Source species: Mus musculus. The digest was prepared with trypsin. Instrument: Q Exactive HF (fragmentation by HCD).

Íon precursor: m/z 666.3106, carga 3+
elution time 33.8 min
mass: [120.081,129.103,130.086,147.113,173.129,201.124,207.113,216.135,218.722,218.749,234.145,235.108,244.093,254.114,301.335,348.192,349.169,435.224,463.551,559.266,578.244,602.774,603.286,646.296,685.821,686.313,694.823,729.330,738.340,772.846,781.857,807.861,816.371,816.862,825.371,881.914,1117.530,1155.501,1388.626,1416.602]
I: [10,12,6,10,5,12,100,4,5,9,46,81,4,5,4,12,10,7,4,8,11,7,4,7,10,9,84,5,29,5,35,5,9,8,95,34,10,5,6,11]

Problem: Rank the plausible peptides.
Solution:
1) SFISSSPSSPSRAQGGDDSK (99%)

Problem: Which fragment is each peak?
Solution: 147.113 is y1, 234.145 is y2, 349.169 is y3, 578.244 is y6, 1117.530 is y11, 559.266 is y11^2, 646.296 is y13^2, 694.823 is y14^2, 738.340 is y15^2, 781.857 is y16^2, 825.371 is y17^2, 881.914 is y18^2, 235.108 is b2, 348.192 is b3, 435.224 is b4, 129.103 is y1-H2O, 130.086 is y1-NH3, 216.135 is y2-H2O, 685.821 is y14-H2O^2, 686.313 is y14-NH3^2, 729.330 is y15-H2O^2, 772.846 is y16-H2O^2, 816.862 is y17-NH3^2, 816.371 is b17-NH3^2, 207.113 is a2, 173.129 is int. IS-CO, 201.124 is int. IS, 120.081 is Imm-F

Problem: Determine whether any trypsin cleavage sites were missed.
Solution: No cut occurred after R12, so the count is 1.

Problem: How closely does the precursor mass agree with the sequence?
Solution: The calculated m/z is 666.3117, so the error is -1.7 ppm.

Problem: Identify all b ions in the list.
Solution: b2, b3 and b4.

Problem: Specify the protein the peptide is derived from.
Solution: Sorbin and SH3 domain-containing protein 2 (Sorbs2, Q3UTJ2), residues 374 to 393.